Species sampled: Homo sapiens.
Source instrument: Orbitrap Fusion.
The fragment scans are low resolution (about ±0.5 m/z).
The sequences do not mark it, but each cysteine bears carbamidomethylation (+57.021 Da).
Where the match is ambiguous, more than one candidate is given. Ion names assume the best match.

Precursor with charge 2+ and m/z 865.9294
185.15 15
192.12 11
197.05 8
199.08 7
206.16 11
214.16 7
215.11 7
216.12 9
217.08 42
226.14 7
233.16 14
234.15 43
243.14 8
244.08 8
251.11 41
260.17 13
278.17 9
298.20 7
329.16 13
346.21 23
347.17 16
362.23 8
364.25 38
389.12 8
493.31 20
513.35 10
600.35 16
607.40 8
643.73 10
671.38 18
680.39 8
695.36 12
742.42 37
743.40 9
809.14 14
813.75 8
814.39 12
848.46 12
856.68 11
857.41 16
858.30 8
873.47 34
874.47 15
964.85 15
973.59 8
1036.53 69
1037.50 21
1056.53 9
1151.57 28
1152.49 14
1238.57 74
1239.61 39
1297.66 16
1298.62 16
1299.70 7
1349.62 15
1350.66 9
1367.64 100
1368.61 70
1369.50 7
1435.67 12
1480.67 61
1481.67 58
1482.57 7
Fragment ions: y12 (1367.64), y11 (1238.57), y12 13C (1368.61), y9 (1036.53), y13 (1480.67), y13 13C (1481.67), b2-NH3 (234.15), b2 (251.11), y11 13C (1239.61), b3 (364.25), y7 (742.42), y8 (873.47), y10 (1151.57), b3-H2O (346.21), y9 13C (1037.50), b4 (493.31), y6 (671.38), y5 (600.35), y8 13C (874.47), y1 (185.15), y12-H2O (1349.62), y10 13C (1152.49), b2-H2O (233.16), y14^2 (809.14), b6 (695.36), y4 (513.35), y7 13C (743.40), y12-H2O 13C (1350.66), y2 (298.20)
Proposed peptide: NK[Label:13C(6)15N(2)]LESDYMAASSQLR[Label:13C(6)15N(4)]
ID confidence: secure
Modifications: a heavy SILAC label on K2 and a heavy SILAC label on R15
Chemical formula: C59[13C]12H117N15[15N]6O26S
Calculated monoisotopic mass: 1729.8424 Da
Mass error: +1.1 ppm
Share of listed intensity explained: 71%
Backbone bonds with an ion: 13 of 14
Order not shown by the fragments: S12-Q13